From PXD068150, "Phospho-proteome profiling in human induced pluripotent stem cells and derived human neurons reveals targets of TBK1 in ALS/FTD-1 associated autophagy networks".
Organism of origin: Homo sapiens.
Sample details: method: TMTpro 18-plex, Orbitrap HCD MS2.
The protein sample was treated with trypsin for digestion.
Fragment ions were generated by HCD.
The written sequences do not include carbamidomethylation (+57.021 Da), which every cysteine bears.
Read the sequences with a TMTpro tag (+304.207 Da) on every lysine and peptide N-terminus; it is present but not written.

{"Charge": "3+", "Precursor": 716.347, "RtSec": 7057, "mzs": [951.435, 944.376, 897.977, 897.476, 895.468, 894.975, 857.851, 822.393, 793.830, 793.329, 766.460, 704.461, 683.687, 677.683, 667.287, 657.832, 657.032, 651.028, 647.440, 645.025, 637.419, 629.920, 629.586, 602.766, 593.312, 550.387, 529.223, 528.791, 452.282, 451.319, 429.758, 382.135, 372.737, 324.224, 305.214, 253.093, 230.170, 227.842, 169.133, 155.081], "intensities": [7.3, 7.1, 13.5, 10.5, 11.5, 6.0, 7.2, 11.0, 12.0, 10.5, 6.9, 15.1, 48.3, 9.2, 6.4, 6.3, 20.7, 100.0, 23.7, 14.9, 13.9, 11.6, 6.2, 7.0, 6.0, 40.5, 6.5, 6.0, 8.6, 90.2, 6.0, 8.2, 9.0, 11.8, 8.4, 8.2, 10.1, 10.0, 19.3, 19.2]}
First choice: RTLS[Phospho]NES[Phospho]EESVK [0.75] or RT[Phospho]LSNES[Phospho]EESVK [0.20]
Positional isomers that this scan does not fully resolve.
Source protein: Lysine-specific demethylase 2B (KDM2B, Q8NHM5)
Peak labels (best match): 305.214: cleaved tag, 372.737: b4-H3PO4++, 382.135: internal TLS[Phospho], 429.758: b5-H3PO4++, 451.319: y1+, 550.387: y2+, 637.419: y3+, 683.687: precursor-H3PO4+++, 766.460: y4+